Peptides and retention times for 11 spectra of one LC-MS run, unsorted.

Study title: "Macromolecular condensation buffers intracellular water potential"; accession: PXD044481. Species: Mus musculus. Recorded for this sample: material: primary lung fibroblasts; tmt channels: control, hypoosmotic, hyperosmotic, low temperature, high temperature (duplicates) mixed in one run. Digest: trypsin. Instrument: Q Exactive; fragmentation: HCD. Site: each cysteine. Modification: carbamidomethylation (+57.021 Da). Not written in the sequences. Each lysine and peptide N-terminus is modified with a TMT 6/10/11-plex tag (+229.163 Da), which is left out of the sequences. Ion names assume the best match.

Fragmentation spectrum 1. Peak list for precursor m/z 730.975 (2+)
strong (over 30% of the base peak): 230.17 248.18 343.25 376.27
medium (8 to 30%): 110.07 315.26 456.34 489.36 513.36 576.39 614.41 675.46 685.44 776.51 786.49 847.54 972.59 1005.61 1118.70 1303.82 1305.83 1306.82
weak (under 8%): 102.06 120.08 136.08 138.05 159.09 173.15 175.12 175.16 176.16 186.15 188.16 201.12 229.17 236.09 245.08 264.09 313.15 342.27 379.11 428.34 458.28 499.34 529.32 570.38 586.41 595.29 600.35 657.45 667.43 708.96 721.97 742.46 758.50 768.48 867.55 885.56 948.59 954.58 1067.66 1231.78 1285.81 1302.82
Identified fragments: 201.12 (int(TV)), 230.17 (whole tag), 315.26 (a1), 343.25 (b1), 376.27 (y1), 428.34 (a2), 456.34 (b2), 489.36 (y2), 513.36 (b3), 576.39 (y3), 586.41 (a4), 614.41 (b4), 657.45 (y4-H2O), 667.43 (b5-H2O), 675.46 (y4), 685.44 (b5), 721.97 (precursor-H2O++), 758.50 (y5-H2O), 768.48 (b6-H2O), 776.51 (y5), 786.49 (b6), 847.54 (y6), 867.55 (b7-H2O), 885.56 (b7), 948.59 (y7), 954.58 (b8-H2O), 972.59 (b8), 1005.61 (y8), 1067.66 (b9-H2O), 1118.70 (y9)
First choice: LIGTATVSLK
Posterior probability: 99%
RT (min): 117.0

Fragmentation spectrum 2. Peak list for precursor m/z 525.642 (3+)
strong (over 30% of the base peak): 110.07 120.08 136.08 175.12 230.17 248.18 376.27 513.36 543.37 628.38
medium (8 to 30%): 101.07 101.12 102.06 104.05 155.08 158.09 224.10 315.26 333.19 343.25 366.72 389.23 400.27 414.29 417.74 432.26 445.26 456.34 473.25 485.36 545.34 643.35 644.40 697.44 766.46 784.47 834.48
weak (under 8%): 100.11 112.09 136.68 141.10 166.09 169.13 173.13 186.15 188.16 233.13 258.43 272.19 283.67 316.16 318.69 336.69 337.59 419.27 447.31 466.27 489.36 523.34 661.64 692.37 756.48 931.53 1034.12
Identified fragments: 104.05 (M immonium), 112.09 (R-NH3 immonium), 158.09 (y1-NH3), 175.12 (y1), 230.17 (whole tag), 315.26 (a1), 316.16 (y3-NH3), 333.19 (y3), 343.25 (b1), 432.26 (y4), 456.34 (b2), 543.37 (b3), 545.34 (y5), 628.38 (y6-CH4SO), 692.37 (y6), 697.44 (b5), 756.48 (a6), 766.46 (b6-H2O), 784.47 (b6)
First choice: LLSPGSVM(+15.99)LVSAR
Posterior probability: 99%
RT (min): 117.8

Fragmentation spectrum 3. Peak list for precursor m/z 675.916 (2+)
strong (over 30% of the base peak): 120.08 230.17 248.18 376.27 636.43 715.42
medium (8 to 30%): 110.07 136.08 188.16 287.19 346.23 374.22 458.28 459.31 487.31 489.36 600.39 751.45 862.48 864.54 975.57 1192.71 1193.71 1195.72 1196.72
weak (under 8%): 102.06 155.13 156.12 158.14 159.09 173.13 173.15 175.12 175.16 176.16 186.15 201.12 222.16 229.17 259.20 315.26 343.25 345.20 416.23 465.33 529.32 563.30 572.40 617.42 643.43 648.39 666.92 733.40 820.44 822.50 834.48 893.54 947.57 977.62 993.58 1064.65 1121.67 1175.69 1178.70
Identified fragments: 120.08 (F immonium), 173.13 (int(SL-CO)), 201.12 (int(SL)), 230.17 (whole tag), 259.20 (a1), 287.19 (b1), 346.23 (a2), 374.22 (b2), 376.27 (y1), 459.31 (a3), 487.31 (b3), 489.36 (y2), 572.40 (a4), 600.39 (b4), 636.43 (y3), 666.92 (precursor-H2O++), 715.42 (b5), 751.45 (y4), 834.48 (a6), 862.48 (b6), 864.54 (y5), 947.57 (a7), 975.57 (b7), 977.62 (y6), 1064.65 (y7)
First choice: GSLLDFLK
Posterior probability: 90%
Alternative assignments: LDAFWLK (5%)
Different peptides fit this precursor.
RT (min): 143.7

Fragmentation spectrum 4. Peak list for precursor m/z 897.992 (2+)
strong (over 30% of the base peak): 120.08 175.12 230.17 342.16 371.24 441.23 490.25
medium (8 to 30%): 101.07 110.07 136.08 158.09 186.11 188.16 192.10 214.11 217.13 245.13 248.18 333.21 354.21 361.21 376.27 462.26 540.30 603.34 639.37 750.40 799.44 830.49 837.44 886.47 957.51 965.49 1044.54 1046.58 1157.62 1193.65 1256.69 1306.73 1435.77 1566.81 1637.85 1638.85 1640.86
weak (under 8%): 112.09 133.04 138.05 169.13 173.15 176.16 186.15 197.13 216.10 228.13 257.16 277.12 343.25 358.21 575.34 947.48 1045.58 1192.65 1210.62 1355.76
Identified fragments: 101.07 (Q immonium), 112.09 (R-NH3 immonium), 120.08 (F immonium), 158.09 (y1-NH3), 175.12 (y1), 230.17 (whole tag), 257.16 (y2-NH3), 333.21 (a1), 358.21 (int(PFI)), 361.21 (b1), 462.26 (a2), 490.25 (b2), 575.34 (a3), 603.34 (b3), 750.40 (b4), 830.49 (y7), 837.44 (b5), 947.48 (b6-H2O), 965.49 (b6), 1044.54 (b7-H2O), 1045.58 (y9), 1192.65 (y10)
First choice: MELFSQPFIQAVR
Posterior probability: 99%
RT (min): 142.9

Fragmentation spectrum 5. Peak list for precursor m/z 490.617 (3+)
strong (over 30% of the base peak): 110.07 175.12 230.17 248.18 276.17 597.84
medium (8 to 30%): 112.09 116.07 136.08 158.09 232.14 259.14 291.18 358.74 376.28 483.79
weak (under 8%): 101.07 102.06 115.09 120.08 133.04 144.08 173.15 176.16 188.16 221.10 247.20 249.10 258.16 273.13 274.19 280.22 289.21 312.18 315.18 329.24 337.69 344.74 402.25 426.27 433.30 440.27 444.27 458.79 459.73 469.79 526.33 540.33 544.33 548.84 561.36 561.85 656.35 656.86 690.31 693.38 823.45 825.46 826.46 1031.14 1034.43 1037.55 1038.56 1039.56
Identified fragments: 102.06 (E immonium), 112.09 (R-NH3 immonium), 136.08 (Y immonium), 158.09 (y1-NH3), 175.12 (y1), 230.17 (whole tag), 258.16 (y2-H2O), 259.14 (y2-NH3), 276.17 (y2), 358.74 (b2++), 440.27 (b3++), 483.79 (b4++), 540.33 (b5++), 597.84 (b6++)
First choice: KEYSLDTR
Posterior probability: 98%
RT (min): 58.9

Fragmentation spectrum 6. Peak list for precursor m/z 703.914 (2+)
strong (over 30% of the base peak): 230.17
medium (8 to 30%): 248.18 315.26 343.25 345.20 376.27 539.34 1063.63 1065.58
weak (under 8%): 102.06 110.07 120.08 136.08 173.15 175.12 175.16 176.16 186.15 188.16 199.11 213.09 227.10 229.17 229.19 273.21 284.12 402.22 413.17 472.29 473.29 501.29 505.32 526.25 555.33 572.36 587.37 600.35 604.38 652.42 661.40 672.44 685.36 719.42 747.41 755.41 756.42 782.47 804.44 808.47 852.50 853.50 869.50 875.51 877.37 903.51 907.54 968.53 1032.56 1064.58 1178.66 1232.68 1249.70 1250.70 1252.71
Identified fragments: 102.06 (E immonium), 136.08 (Y immonium), 230.17 (whole tag), 284.12 (int(PDA)), 315.26 (a1), 343.25 (b1), 376.27 (y1), 413.17 (int(PDAE)), 526.25 (int(PDAEI)), 539.34 (y2), 555.33 (b3), 652.42 (y3), 755.41 (b5), 852.50 (y5), 1064.58 (y7)
First choice: IPDAEIYK
Posterior probability: 90%
RT (min): 98.5

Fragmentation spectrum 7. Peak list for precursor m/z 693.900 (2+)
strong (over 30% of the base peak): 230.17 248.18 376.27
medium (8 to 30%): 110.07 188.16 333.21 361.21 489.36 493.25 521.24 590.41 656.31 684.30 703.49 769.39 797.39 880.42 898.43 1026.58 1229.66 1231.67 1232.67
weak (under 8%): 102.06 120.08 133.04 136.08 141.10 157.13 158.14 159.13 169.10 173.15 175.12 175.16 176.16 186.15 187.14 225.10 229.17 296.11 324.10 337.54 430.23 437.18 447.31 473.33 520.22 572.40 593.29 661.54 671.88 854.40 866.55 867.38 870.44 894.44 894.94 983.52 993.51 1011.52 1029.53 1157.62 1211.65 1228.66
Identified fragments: 133.04 (C(cam) immonium), 136.08 (Y immonium), 230.17 (whole tag), 296.11 (int(CY-CO)), 324.10 (int(CY)), 333.21 (a1), 361.21 (b1), 376.27 (y1), 437.18 (int(CYL)), 489.36 (y2), 493.25 (a2), 521.24 (b2), 572.40 (y3-H2O), 590.41 (y3), 656.31 (a3), 684.30 (b3), 703.49 (y4), 769.39 (a4), 797.39 (b4), 866.55 (y5), 870.44 (a5), 880.42 (b5-H2O), 898.43 (b5), 983.52 (a6), 993.51 (b6-H2O), 1011.52 (b6), 1026.58 (y6)
First choice: MCYLTIK
Posterior probability: 99%
RT (min): 112.3

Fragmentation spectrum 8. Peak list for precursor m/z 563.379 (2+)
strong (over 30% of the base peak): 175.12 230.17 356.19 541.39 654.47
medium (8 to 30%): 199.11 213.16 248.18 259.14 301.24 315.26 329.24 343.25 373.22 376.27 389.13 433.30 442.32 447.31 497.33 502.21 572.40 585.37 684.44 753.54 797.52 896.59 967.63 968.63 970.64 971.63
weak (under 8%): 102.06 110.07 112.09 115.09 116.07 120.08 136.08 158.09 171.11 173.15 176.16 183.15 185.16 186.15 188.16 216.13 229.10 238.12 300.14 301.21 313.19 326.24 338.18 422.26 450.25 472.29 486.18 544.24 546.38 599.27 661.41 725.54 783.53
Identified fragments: 112.09 (R-NH3 immonium), 158.09 (y1-NH3), 171.11 (int(PT-CO)), 175.12 (y1), 185.16 (int(LV-CO)), 199.11 (int(PT)), 213.16 (int(LV)), 230.17 (whole tag), 259.14 (y2-NH3), 301.24 (a1), 326.24 (int(LVL)), 329.24 (b1), 356.19 (y3-NH3), 373.22 (y3), 442.32 (b2), 472.29 (y4), 541.39 (b3), 585.37 (y5), 654.47 (b4), 684.44 (y6), 725.54 (a5), 753.54 (b5), 797.52 (y7)
First choice: VLVLVPTR
Posterior probability: 99%
RT (min): 113.0

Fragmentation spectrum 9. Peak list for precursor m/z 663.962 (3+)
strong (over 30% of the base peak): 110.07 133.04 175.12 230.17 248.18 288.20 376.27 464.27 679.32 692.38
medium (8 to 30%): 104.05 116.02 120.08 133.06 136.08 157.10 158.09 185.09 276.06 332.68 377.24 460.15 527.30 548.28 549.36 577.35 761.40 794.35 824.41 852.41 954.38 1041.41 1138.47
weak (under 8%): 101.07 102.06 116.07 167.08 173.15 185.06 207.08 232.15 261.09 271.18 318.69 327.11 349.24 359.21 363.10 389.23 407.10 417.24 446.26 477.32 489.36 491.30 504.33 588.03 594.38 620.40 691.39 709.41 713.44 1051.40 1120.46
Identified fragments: 102.06 (E immonium), 104.05 (M immonium), 120.08 (F immonium), 133.04 (C(cam) immonium), 157.10 (int(PS-CO)), 158.09 (y1-NH3), 167.08 (int(PS-H2O)), 175.12 (y1), 185.09 (int(PS)), 230.17 (whole tag), 261.09 (int(ME)), 271.18 (y2-NH3), 276.06 (int(DC)), 288.20 (y2), 349.24 (a1), 363.10 (int(SCD)), 377.24 (b1), 407.10 (int(CDM)), 417.24 (y3), 446.26 (b2-H2O), 460.15 (int(DCPS)), 464.27 (b2), 548.28 (y4), 549.36 (a3), 577.35 (b3), 679.32 (y5), 692.38 (b4), 794.35 (y6), 824.41 (a5), 852.41 (b5), 954.38 (y7), 1041.41 (y8), 1120.46 (y9-H2O), 1138.47 (y9)
First choice: FSLDCPSCDMMELR
Posterior probability: 99%
RT (min): 131.8

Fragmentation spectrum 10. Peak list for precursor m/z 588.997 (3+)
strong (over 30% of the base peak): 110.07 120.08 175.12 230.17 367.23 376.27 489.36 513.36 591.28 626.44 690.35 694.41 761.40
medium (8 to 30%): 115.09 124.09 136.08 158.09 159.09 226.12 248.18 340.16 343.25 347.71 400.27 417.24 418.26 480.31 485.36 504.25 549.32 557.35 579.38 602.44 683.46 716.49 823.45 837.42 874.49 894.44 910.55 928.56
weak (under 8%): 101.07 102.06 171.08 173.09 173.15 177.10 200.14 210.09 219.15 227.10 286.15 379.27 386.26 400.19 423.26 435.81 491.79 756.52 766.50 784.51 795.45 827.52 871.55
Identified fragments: 101.07 (Q immonium), 120.08 (F immonium), 158.09 (y1-NH3), 175.12 (y1), 230.17 (whole tag), 286.15 (y2-NH3), 343.25 (b1), 400.19 (y3-NH3), 400.27 (b2), 485.36 (a3), 504.25 (y4), 513.36 (b3), 591.28 (y5), 626.44 (b4), 683.46 (b5), 690.35 (y6), 756.52 (a6), 766.50 (b6-H2O), 784.51 (b6), 837.42 (y7), 871.55 (b7), 894.44 (y8), 910.55 (b8-H2O), 928.56 (b8)
First choice: LGLLGTSGFVSSNQR
Posterior probability: 99%
Further peaks fit a co-eluting peptide: HLVDEPQNLIK, charge 3, m/z 588.68; its peaks: 376.27 (y1), 480.31 (b2), 489.36 (y2), 579.38 (b3), 602.44 (y3), 694.41 (b4), 716.49 (y4), 823.45 (b5)
RT (min): 122.9

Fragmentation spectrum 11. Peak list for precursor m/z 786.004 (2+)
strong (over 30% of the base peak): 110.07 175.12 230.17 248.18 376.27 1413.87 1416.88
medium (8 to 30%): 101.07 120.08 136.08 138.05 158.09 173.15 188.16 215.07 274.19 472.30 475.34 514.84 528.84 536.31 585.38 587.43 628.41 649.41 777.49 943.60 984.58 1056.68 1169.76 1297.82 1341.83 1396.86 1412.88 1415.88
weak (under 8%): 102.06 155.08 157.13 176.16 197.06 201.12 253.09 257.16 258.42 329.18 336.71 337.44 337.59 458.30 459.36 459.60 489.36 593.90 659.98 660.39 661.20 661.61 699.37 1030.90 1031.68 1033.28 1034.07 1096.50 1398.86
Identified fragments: 101.07 (Q immonium), 102.06 (E immonium), 158.09 (y1-NH3), 175.12 (y1), 230.17 (whole tag), 257.16 (y2-NH3), 274.19 (y2), 472.30 (b4++), 528.84 (b5++), 585.38 (b6++), 587.43 (b1), 628.41 (y5), 649.41 (b7++), 777.49 (precursor-NH3++), 943.60 (b4), 984.58 (y8), 1056.68 (b5), 1169.76 (b6), 1297.82 (b7)
First choice: KLNEILQVR
Posterior probability: 99%
RT (min): 105.4